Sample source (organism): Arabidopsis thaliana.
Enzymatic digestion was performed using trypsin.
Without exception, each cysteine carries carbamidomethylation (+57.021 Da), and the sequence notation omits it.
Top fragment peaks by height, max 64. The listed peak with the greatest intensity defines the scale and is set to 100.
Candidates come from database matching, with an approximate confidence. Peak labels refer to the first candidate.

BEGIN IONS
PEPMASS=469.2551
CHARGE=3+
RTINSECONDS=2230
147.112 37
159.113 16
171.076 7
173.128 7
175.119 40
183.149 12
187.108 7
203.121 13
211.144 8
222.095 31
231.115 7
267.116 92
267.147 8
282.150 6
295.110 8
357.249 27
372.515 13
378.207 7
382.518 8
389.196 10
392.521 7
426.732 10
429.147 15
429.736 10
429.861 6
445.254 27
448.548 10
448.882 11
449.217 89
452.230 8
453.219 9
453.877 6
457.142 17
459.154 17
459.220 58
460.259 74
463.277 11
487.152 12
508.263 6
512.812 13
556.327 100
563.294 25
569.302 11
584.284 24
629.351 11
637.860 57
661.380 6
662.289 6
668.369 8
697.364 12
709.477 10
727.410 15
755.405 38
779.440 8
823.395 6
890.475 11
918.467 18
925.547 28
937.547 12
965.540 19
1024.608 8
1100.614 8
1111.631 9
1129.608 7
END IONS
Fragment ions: y1 +K (147.112) | y3 +PI (357.249) | y6 +RPV (709.477) | y8 +TD (925.547) | y8(2+) (463.277) | y9 +V (1024.608) | y9(2+) (512.812) | y10(2+) +S (556.327) | y11(2+) +Y (637.860) | b2 +MY (295.110) | y11-NH3(2+) (629.351) | a2 (267.116)
Rank 1: MYSVTDRPVPIK 99%
Mods: none
Precursor error: -0.0 ppm
Share of listed intensity explained: 32%
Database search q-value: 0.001
Measured neutral mass: 1404.743 Da
Peptide ends: one end was not made by the enzyme
Residues the ladder does not order: T5-D6, R7-V9, P10-I11